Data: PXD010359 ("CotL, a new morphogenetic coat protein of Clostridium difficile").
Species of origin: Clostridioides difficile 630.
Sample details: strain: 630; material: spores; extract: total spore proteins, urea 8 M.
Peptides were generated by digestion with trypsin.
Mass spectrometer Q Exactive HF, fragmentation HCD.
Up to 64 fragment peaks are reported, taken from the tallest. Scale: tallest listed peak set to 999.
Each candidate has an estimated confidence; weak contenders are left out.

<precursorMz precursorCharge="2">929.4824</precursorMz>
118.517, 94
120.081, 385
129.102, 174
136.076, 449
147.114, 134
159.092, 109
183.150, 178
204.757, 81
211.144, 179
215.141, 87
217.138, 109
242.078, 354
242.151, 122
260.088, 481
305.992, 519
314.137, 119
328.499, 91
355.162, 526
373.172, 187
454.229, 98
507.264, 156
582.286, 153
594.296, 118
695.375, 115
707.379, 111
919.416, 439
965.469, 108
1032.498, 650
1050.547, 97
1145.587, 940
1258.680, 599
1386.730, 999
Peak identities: [(129.102, "y1-18"), (147.114, "y1"), (242.078, "b3-18"), (242.151, "int. GAI"), (260.088, "b3"), (355.162, "b4-18"), (373.172, "b4"), (454.229, "b5-18"), (507.264, "y4"), (582.286, "b7-18"), (594.296, "y5"), (695.375, "b8-18"), (707.379, "y6"), (919.416, "y8"), (1032.498, "y9"), (1145.587, "y10"), (1258.680, "y11"), (1386.730, "y13")]
Peptide matches:
  DGSLVGAILIN[-17.0265]DLSC[+57.0215]TVK (confidence 0.75)
Observed mass: 1856.950 Da